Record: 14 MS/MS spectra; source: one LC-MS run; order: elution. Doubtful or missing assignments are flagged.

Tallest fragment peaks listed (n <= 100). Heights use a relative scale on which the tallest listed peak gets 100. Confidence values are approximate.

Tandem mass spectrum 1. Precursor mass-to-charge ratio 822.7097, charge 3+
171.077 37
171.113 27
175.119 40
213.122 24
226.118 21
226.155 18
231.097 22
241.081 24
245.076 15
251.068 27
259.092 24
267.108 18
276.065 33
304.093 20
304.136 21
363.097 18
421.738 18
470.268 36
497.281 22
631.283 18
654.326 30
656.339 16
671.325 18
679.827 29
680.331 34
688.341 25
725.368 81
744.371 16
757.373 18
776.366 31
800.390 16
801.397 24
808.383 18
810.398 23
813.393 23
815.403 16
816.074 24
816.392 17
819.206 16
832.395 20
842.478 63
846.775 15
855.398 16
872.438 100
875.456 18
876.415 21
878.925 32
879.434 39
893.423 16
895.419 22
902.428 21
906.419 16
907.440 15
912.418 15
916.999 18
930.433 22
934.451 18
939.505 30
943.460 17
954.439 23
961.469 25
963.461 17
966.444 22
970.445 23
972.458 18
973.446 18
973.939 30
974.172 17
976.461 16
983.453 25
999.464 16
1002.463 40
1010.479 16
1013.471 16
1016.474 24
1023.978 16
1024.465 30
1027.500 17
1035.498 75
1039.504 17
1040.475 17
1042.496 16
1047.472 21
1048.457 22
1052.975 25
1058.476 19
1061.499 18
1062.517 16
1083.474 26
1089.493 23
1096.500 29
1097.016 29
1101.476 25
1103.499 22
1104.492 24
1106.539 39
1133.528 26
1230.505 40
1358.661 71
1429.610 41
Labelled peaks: 175.119 y1, 654.326 y5, 725.368 y6, 872.438 y7, 1035.498 y8, 1106.539 y9, 259.092 b2, 1101.476 b9, 1230.505 b10, 1429.610 b12, 973.446 y16-H2O++, 973.939 y16-NH3++, 241.081 b2-H2O, 231.097 a2
Peptide call: EELEARDEEEQAYFANEHVR with an M+2 precursor (90%)
Matched intensity: 23%; Bonds covered: 9 of 19; Observed mass: 2465.107 Da (M+2 peak)

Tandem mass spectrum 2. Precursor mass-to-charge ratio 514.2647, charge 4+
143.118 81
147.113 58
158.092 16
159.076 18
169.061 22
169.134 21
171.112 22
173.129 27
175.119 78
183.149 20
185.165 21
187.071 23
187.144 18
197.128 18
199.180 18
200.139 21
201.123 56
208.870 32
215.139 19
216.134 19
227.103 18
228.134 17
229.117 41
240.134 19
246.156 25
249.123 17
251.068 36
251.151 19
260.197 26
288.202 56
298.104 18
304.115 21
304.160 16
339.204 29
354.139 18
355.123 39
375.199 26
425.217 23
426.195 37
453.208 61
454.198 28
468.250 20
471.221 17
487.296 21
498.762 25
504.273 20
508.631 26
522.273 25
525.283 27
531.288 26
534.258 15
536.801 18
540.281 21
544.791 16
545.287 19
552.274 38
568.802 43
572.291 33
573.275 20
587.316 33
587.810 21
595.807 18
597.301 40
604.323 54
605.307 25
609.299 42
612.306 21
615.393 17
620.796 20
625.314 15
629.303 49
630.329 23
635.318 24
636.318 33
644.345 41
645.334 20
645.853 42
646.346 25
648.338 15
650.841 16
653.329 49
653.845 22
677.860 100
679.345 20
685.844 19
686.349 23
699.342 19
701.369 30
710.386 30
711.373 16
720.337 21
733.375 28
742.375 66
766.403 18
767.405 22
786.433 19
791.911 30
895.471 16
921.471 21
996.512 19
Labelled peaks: 147.113 y1, 260.197 y2, 339.204 y6++, 921.471 y8, 525.283 y9++, 568.802 y10++, 604.323 y11++, 677.860 y12++, 742.375 y13++, 791.911 y14++, 471.221 b5, 699.342 b7, 636.318 b18+++, 536.801 y10-CH4SO++, 595.807 y11-NH3++, 645.853 y12-CH4SO++, 733.375 y13-H2O++, 169.061 b2-NH3, 298.104 b3-NH3, 354.139 b4-H2O, 355.123 b4-NH3, 453.208 b5-H2O, 454.198 b5-NH3, 552.274 b6-H2O, 158.092 a2
Peptide call: QGEGVVEFASKEDM[Oxidation]KAALK with an M+1 precursor (99%)
Matched intensity: 31%; Bonds covered: 10 of 18; Observed mass: 2053.030 Da (M+1 peak)

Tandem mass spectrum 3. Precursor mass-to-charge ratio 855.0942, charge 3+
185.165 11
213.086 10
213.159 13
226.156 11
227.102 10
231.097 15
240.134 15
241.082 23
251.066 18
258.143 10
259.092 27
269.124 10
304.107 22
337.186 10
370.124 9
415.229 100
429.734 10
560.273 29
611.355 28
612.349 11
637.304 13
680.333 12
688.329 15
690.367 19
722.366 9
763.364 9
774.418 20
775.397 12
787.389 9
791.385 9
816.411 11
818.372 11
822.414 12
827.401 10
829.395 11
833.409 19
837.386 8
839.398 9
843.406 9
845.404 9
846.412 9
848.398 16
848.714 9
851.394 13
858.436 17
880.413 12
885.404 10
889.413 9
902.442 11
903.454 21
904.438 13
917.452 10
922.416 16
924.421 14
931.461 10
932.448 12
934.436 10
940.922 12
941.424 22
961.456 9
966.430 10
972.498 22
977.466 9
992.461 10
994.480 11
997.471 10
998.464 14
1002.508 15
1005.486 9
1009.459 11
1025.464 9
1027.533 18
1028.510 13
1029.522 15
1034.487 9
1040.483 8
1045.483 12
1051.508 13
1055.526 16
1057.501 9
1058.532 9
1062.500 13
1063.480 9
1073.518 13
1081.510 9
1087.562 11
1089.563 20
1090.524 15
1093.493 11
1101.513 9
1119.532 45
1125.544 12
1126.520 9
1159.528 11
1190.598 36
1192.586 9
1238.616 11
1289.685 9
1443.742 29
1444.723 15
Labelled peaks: 415.229 y4, 611.355 y6, 774.418 y7, 903.454 y8, 1002.508 y9, 1089.563 y10, 1190.598 y11, 1289.685 y12, 1443.742 y14, 722.366 y14++, 690.367 b8, 429.734 b10++, 972.498 b11, 1119.532 b12, 560.273 b12++, 637.304 b14++, 787.389 y15-NH3++, 992.461 y20-NH3++, 1101.513 b12-H2O, 240.134 internal APA, 258.143 internal GVT, 269.124 internal PGN
Peptide call: GGPPPRGAPANM[Oxidation]PGVTSVEYPVPGNK with an M+1 precursor (90%)
Matched intensity: 34%; Bonds covered: 12 of 25; Observed mass: 2562.261 Da (M+1 peak)

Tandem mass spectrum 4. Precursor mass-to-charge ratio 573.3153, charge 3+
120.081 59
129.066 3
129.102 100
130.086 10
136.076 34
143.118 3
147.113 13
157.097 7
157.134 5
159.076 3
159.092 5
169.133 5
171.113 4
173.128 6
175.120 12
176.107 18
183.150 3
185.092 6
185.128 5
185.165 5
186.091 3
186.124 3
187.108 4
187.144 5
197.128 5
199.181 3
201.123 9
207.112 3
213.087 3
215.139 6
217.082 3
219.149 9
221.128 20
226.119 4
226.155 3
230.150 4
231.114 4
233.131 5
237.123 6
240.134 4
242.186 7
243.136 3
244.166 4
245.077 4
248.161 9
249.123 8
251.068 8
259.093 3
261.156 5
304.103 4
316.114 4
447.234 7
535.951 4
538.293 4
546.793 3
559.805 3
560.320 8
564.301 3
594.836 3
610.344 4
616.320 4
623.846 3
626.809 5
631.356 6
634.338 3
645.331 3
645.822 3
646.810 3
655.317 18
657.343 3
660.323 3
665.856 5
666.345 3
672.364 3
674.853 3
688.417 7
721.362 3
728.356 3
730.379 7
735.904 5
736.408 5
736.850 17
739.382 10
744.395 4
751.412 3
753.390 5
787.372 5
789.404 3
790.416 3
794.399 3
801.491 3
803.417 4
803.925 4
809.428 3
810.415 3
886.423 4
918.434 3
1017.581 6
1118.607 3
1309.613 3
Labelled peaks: 147.113 y1, 244.166 y2, 730.379 y6, 735.904 y13++, 809.428 y14++, 803.417 b7, 616.320 b11++, 129.102 y1-H2O, 130.086 y1-NH3, 226.155 y2-H2O, 219.149 a2, 120.081 imm(F), 736.408 y13++ isotope
Peptide call: VFDEAIKIAM[Oxidation]PNKPK with an M+1 precursor (40%)
Observed mass: 1716.924 Da (M+1 peak)

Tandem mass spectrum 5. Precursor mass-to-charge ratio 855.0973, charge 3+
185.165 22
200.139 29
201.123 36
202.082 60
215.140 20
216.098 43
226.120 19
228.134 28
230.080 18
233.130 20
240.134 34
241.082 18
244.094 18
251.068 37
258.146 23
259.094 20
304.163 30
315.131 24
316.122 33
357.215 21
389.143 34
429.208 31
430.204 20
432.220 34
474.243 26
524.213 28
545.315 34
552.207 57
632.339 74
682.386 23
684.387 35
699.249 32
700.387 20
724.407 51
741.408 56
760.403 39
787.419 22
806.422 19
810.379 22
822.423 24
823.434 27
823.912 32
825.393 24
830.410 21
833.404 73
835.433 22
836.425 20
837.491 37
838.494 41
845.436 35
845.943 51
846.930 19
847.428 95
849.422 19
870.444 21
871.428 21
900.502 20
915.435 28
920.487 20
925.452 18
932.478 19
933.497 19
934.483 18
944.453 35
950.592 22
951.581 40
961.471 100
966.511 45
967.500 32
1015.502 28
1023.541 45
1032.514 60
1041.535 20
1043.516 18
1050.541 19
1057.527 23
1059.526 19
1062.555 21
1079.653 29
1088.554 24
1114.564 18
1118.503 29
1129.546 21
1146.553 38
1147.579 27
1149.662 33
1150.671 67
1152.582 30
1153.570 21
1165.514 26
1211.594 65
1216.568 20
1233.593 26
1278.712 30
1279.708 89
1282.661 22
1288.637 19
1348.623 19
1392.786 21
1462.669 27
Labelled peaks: 304.163 y2, 432.220 y3, 545.315 y4, 632.339 y5, 760.403 y6, 847.428 y7, 961.471 y8, 1032.514 y9, 1146.553 y10, 1233.593 y11, 1348.623 y12, 1462.669 y13, 258.146 b2, 357.215 b3, 700.387 b6, 787.419 b7, 900.502 b8, 830.410 y7-NH3, 944.453 y8-NH3, 1129.546 y10-NH3, 1216.568 y11-NH3, 240.134 b2-H2O, 682.386 b6-H2O, 849.422 b16-H2O++, 1057.527 b20-NH3++
Peptide call: EKVTELSLSLNDSNANSQSLQER with an M+1 precursor (98%)
Matched intensity: 28%; Bonds covered: 17 of 22; Observed mass: 2562.270 Da (M+1 peak)

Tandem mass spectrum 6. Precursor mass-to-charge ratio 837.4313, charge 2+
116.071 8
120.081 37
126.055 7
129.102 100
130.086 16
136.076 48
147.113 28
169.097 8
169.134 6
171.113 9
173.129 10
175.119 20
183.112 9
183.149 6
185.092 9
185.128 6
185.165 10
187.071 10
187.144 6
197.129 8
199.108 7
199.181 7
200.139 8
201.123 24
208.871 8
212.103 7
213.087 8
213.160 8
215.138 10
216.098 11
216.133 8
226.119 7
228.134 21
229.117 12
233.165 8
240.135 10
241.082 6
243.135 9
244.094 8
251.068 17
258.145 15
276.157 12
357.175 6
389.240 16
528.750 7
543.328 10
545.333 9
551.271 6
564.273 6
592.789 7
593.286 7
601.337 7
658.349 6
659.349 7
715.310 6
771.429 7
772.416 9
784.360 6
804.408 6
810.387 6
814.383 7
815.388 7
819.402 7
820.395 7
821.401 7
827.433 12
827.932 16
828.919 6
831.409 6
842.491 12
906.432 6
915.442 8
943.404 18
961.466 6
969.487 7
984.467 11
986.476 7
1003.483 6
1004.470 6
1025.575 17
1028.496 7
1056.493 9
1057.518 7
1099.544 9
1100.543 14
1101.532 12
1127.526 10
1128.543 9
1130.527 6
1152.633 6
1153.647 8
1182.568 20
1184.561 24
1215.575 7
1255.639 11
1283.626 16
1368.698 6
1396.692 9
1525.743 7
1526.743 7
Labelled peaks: 147.113 y1, 276.157 y2, 389.240 y3, 545.333 y5, 715.310 b6, 814.383 b7, 943.404 b8, 1056.493 b9, 528.750 b9++, 1127.526 b10, 564.273 b10++, 1184.561 b11, 592.789 b11++, 1283.626 b12, 1396.692 b13, 1525.743 b14, 129.102 y1-H2O, 130.086 y1-NH3, 258.145 y2-H2O, 1368.698 y13-H2O, 1028.496 a9, 1099.544 a10, 827.433 prec-H2O++, 827.932 prec-NH3++, 228.134 internal AGV, 593.286 b11++ isotope, 815.388 b7 isotope, 1100.543 a10 isotope, 1526.743 b14 isotope
Peptide call: ERDNAEVELAGVLEK with an M+2 precursor (98%)
Matched intensity: 39%; Bonds covered: 9 of 14; Observed mass: 1672.848 Da (M+2 peak)

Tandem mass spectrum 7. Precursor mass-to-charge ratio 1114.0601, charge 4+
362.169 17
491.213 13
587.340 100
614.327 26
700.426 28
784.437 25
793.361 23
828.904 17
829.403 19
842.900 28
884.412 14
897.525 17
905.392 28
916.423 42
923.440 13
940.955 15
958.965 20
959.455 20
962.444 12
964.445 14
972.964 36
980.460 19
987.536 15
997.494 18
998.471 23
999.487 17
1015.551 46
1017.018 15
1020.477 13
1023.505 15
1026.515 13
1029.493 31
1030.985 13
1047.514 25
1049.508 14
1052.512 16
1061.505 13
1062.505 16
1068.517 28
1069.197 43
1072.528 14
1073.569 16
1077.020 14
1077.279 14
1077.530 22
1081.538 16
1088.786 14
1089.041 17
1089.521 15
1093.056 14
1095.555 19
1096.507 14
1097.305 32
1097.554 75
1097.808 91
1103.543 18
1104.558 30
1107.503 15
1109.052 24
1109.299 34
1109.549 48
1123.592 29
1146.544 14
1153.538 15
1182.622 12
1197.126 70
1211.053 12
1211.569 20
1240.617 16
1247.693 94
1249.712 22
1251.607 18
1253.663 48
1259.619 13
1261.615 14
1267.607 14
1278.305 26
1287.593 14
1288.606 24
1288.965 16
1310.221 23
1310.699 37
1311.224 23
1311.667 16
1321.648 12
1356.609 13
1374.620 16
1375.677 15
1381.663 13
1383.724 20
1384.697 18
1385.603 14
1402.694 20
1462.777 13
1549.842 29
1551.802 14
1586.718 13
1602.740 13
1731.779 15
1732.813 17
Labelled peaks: 587.340 y5, 700.426 y6, 1247.693 y11, 1549.842 y14, 1015.551 y19++, 1123.592 y21++, 1197.126 y22++, 1253.663 y23++, 1310.221 y24++, 1383.724 y25++, 1182.622 y32+++, 362.169 b3, 491.213 b4, 905.392 b8, 1061.505 b9, 1287.593 b11, 1374.620 b12, 793.361 b14++, 842.900 b15++, 916.423 b16++, 972.964 b17++, 1029.493 b18++, 1153.538 b20++, 1211.053 b21++, 1068.517 b29+++, 1356.609 b12-H2O, 964.445 b17-NH3++, 1020.477 b18-H2O++, 1097.305 prec-CH4SO++++, 1109.052 prec-NH3++++, 1062.505 b9 isotope, 1097.554 prec-CH4SO++++ isotope, 1097.808 prec-CH4SO++++ 2nd isotope, 1109.299 prec-NH3++++ isotope, 1109.549 prec-NH3++++ 2nd isotope, 1288.606 b11 isotope
Peptide call: VFDEKNGDRPESPNVM[Oxidation]IIFTDGGTHKSSKPYSTVLPTLEK with an M+3 precursor (90%)
Matched intensity: 52%; Bonds covered: 18 of 39; Observed mass: 4452.211 Da (M+3 peak)

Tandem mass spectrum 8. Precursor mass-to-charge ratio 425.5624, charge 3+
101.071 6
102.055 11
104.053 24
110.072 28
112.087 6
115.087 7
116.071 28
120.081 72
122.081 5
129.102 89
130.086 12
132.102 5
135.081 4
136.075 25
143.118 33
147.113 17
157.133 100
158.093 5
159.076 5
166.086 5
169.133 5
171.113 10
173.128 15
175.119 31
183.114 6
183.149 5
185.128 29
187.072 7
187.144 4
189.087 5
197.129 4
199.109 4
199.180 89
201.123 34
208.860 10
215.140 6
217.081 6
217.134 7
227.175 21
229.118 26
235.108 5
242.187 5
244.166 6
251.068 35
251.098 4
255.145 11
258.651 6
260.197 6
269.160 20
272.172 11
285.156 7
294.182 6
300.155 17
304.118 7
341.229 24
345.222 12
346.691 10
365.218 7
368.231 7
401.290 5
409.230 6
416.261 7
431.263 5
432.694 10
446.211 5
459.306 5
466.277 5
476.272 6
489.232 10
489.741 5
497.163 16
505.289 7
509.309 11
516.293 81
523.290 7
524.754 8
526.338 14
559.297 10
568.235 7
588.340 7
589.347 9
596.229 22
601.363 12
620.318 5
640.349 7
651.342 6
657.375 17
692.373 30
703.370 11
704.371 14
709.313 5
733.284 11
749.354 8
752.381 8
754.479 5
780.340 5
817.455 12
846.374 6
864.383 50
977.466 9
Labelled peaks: 132.102 y1, 269.160 y2, 368.231 y3, 505.289 y4, 620.318 y5, 749.354 y6, 864.383 y7, 432.694 y7++, 977.466 y8, 489.232 y8++, 524.754 y9++, 227.175 b2, 846.374 y7-H2O, 752.381 b7-H2O, 199.180 a2, 102.055 imm(E), 110.072 imm(H)
Peptide call: LLAIDEDHVHL (99%)
Matched intensity: 20%; Bonds covered: 9 of 10; Observed mass: 1273.665 Da

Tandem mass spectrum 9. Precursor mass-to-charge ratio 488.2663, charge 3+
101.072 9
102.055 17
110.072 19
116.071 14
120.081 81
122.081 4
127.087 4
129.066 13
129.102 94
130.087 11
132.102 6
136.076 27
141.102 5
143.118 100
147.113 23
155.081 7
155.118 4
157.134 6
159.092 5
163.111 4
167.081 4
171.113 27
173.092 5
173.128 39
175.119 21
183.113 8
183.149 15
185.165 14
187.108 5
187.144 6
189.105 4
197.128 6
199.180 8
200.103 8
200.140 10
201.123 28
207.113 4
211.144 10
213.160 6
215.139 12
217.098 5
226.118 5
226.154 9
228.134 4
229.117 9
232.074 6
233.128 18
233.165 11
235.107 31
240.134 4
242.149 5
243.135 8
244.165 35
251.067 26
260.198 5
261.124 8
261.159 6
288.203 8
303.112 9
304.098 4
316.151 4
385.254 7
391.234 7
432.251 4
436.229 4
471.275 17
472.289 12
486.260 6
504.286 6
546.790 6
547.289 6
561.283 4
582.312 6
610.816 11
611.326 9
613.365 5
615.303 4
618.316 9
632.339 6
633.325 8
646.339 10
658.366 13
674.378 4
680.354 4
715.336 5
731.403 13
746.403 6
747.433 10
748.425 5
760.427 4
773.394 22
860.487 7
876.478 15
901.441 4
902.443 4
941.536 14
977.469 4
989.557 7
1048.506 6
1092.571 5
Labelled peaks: 147.113 y1, 244.165 y2, 391.234 y3, 747.433 y6, 876.478 y7, 989.557 y8, 1092.571 y9, 546.790 y9++, 582.312 y10++, 610.816 y11++, 646.339 y12++, 171.113 b2, 242.149 b3, 715.336 b8, 129.102 y1-H2O, 130.087 y1-NH3, 226.154 y2-H2O, 143.118 a2, 200.103 internal AGA, 232.074 internal GAC, 303.112 internal AGAC, 102.055 imm(E), 120.081 imm(F), 547.289 y9++ isotope
Peptide call: GIAGACIEDKLFPK with an M+1 precursor (90%)
Observed mass: 1461.777 Da (M+1 peak)

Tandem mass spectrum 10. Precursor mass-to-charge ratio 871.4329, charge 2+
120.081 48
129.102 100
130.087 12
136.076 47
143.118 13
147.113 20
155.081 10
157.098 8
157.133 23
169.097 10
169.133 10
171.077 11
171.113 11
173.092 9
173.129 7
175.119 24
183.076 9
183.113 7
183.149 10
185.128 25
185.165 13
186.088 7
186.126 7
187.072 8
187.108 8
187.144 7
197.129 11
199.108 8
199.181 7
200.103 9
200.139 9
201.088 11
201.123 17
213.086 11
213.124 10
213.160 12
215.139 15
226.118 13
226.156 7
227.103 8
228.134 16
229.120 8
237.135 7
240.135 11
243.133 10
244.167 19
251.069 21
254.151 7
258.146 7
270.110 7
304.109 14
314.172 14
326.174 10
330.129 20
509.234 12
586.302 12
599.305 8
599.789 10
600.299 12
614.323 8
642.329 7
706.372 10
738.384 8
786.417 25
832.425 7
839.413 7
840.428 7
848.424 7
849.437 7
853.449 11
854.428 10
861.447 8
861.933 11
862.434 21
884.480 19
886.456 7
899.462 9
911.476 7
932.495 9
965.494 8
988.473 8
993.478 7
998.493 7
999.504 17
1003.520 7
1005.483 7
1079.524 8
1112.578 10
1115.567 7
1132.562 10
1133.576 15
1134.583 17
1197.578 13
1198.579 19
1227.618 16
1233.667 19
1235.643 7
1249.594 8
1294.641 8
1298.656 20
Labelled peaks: 175.119 y1, 884.480 y7, 999.504 y8, 1227.618 y10, 1298.656 y11, 706.372 y12++, 201.088 b2, 330.129 b3, 183.076 b2-H2O, 173.092 a2, 861.933 prec-H2O++, 862.434 prec-H2O++ isotope
Peptide call: EAEIADLDHNMTLLR with an M+1 precursor (95%)
Matched intensity: 15%; Bonds covered: 7 of 14; Observed mass: 1740.851 Da (M+1 peak)

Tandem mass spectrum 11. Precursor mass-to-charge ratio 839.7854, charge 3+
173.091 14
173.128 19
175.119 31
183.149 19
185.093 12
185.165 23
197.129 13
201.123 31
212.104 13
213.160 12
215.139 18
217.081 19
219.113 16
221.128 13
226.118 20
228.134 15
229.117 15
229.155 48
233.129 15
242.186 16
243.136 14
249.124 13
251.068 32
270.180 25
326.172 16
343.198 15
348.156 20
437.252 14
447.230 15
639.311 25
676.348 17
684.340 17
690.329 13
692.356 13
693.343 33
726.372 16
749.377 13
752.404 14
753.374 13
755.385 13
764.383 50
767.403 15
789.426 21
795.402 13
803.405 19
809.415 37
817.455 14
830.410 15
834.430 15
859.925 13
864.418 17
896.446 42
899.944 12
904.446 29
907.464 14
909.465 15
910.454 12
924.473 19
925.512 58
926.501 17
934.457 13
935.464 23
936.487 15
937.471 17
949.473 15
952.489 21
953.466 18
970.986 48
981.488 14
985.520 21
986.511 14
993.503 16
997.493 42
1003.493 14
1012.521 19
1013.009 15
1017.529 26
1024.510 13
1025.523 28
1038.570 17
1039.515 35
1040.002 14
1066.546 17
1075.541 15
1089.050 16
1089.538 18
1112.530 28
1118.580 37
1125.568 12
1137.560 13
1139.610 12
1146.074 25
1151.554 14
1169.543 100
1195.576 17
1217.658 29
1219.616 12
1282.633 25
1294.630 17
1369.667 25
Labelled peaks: 175.119 y1, 437.252 y3, 639.311 y5, 752.404 y6, 809.415 y7, 896.446 y8, 997.493 y9, 1112.530 y10, 1169.543 y11, 1282.633 y12, 1369.667 y13, 1024.510 y19++, 242.186 b2, 270.180 internal VLG
Peptide call: KIKVLGPYTFSIGDTSGLSDYVR with an M+1 precursor (99%)
Matched intensity: 21%; Bonds covered: 13 of 22; Observed mass: 2516.334 Da (M+1 peak)

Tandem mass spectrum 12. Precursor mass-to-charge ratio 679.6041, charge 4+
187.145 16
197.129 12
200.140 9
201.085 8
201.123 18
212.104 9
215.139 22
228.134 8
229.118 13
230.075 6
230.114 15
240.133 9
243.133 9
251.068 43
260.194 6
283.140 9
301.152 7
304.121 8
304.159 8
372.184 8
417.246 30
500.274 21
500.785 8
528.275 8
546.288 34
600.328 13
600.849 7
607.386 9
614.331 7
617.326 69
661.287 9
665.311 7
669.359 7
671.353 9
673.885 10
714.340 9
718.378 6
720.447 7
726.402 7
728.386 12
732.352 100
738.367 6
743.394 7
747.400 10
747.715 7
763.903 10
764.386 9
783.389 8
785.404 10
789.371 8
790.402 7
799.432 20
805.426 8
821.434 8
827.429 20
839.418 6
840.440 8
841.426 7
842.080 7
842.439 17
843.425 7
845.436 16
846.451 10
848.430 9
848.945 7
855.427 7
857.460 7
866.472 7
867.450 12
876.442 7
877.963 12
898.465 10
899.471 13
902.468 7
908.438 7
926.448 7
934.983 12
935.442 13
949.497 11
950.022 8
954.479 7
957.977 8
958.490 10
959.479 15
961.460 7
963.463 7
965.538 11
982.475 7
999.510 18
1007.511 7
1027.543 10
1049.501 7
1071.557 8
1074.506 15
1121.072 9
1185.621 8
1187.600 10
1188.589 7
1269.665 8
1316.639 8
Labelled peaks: 304.159 y2, 417.246 y3, 546.288 y4, 617.326 y5, 732.352 y6, 845.436 y7, 959.479 y8, 1074.506 y9, 1187.600 y10, 1316.639 y11, 957.977 y16++, 1007.511 y17++, 1071.557 y18++, 301.152 b3, 372.184 b4, 799.432 b8, 1027.543 b10, 1269.665 b12, 763.903 b14++, 877.963 b16++, 934.983 b17++, 528.275 y4-H2O, 714.340 y6-H2O, 827.429 y7-H2O, 283.140 b3-H2O, 500.274 internal ELEK
Peptide call: ATQAEAKVVELEKEIDNLDAELER with an M+2 precursor (99%)
Matched intensity: 40%; Bonds covered: 17 of 23; Observed mass: 2714.387 Da (M+2 peak)

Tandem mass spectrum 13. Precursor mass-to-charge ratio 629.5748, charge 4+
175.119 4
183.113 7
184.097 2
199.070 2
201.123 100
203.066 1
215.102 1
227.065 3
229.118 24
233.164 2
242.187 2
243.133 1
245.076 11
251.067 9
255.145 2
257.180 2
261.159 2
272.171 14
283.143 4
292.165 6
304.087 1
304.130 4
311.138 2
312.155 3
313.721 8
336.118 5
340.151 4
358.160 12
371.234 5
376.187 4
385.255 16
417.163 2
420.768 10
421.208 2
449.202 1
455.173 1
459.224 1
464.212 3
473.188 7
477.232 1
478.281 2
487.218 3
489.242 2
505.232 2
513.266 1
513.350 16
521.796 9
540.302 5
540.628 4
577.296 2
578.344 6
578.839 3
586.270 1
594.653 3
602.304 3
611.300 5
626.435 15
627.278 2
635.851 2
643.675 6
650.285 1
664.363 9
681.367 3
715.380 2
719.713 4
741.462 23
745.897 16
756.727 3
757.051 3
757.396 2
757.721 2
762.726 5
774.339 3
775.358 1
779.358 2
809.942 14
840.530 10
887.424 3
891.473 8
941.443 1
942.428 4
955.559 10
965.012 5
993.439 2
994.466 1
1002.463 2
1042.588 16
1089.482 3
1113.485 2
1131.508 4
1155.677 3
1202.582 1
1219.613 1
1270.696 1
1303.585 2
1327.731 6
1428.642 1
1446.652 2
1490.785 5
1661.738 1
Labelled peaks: 175.119 y1, 272.171 y2, 385.255 y3, 513.350 y4, 257.180 y4++, 626.435 y5, 313.721 y5++, 741.462 y6, 371.234 y6++, 840.530 y7, 420.768 y7++, 955.559 y8, 478.281 y8++, 1042.588 y9, 521.796 y9++, 1155.677 y10, 578.344 y10++, 1270.696 y11, 635.851 y11++, 1327.731 y12, 664.363 y12++, 1490.785 y13, 745.897 y13++, 809.942 y14++, 540.302 y14+++, 891.473 y15++, 594.653 y15+++, 965.012 y16++, 643.675 y16+++, 681.367 y17+++, 719.713 y18+++, 762.726 y19+++, 229.118 b2, 358.160 b3, 473.188 b4, 586.270 b5, 887.424 b15++, 255.145 y2-NH3, 340.151 b3-H2O, 455.173 b4-H2O, 201.123 a2, 203.066 internal SD, 215.102 internal DV, 227.065 internal ED-H2O, 233.164 internal IF-CO, 242.187 internal LK, 243.133 internal LE, 245.076 internal ED, 261.159 internal IF, 283.143 internal FY-CO, 292.165 internal YK, 311.138 internal FY, 336.118 internal YGD, 376.187 internal DIF, 417.163 internal SDVD, 449.202 internal YGDI, 464.212 internal KYGD, 505.232 internal EDIF
Peptide call: DLEDIFYKYGDISDVDLKIPR with an M+1 precursor (99%)
Matched intensity: 82%; Bonds covered: 19 of 20; Observed mass: 2514.270 Da (M+1 peak)

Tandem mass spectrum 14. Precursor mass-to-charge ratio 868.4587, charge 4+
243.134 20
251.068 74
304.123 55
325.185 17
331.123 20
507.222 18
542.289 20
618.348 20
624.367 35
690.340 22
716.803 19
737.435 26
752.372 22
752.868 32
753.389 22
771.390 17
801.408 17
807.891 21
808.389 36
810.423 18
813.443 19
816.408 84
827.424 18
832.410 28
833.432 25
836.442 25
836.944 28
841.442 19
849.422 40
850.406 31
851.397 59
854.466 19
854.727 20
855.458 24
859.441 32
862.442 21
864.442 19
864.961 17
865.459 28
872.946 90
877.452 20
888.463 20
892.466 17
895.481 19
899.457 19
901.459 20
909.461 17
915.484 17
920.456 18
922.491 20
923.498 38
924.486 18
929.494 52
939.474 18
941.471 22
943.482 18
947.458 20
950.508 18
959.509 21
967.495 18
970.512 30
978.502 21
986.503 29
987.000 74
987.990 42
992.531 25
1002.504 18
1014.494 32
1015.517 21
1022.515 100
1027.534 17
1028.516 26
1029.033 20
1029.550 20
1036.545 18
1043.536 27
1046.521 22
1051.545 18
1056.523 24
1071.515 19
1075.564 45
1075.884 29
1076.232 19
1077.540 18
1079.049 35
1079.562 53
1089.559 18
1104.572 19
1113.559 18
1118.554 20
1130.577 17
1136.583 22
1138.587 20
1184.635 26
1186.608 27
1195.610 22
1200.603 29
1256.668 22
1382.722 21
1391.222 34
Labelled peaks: 752.372 y13++, 816.408 y14++, 872.946 y15++, 929.494 y16++, 987.000 y17++, 1022.515 y18++, 1079.049 y19++, 690.340 b6, 915.484 b8, 1200.603 b11, 1014.494 y8-NH3, 1071.515 y9-NH3, 807.891 y14-NH3++, 864.442 y15-NH3++, 978.502 y17-NH3++, 854.466 b16-H2O++, 1075.564 b20-H2O++, 331.123 internal SQD, 624.367 internal PKAVDI, 752.868 y13++ isotope, 808.389 y14-NH3++ isotope
Peptide call: VFSQDIPKAVDILADIIQNSTLGEAEIERER with an M+1 precursor (90%)
Matched intensity: 30%; Bonds covered: 10 of 30; Observed mass: 3469.806 Da (M+1 peak)

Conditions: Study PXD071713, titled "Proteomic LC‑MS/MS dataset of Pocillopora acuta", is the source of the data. The sample was obtained from Pocillopora acuta. The study asks which coral proteins change at the onset of metamorphosis, from swimming planula to the metamorphosis-committed settler (stage 4). Pools of larvae from distinct brooding Pocillopora acuta parent colonies were sampled at both stages to consider maternal carry-over effects. Sample details: material: whole larvae (pool of 10); time: planula larva. Protease used: trypsin. Setup: Q Exactive HF, HCD.